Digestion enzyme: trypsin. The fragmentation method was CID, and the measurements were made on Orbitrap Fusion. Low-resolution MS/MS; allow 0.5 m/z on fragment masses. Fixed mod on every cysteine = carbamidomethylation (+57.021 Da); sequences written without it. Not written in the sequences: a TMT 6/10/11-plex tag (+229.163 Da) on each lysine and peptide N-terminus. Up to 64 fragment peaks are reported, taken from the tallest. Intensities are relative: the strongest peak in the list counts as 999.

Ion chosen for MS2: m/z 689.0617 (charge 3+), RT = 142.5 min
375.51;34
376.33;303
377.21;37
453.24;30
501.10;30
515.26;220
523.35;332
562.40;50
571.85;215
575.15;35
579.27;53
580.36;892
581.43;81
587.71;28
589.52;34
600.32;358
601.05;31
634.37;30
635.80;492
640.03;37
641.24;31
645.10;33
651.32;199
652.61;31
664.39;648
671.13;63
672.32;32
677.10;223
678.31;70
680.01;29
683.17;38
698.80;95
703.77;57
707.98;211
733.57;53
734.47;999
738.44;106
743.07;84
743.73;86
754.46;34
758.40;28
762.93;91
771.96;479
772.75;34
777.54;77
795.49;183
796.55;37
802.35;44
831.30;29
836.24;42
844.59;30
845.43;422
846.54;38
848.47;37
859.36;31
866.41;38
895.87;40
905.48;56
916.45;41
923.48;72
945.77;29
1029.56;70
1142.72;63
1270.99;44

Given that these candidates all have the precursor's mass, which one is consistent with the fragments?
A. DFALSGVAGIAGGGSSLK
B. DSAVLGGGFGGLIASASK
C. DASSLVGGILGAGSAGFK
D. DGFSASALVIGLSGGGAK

C (DASSLVGGILGAGSAGFK).

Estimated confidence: 0.99
What each peak is: 376.33 y(1) | 523.35 y(2) | 580.36 y(3) | 651.32 y(4) | 738.44 y(5) | 795.49 y(6) | 866.41 y(7) | 923.48 y(8) | 916.45 b(8) | 1029.56 b(9) | 515.26 b(9)²⁺ | 1142.72 b(10) | 571.85 b(10)²⁺ | 600.32 b(11)²⁺ | 635.80 b(12)²⁺ | 664.39 b(13)²⁺ | 707.98 b(14)²⁺ | 743.73 b(15)²⁺ | 771.96 b(16)²⁺ | 845.43 b(17)²⁺ | 634.37 y(4)-NH3 | 777.54 y(6)-H2O | 848.47 y(7)-H2O | 905.48 y(8)-H2O | 698.80 b(14)-H2O²⁺ | 734.47 b(15)-H2O²⁺ | 762.93 b(16)-H2O²⁺ | 377.21 y(1)+i | 581.43 y(3)+i | 796.55 y(6)+i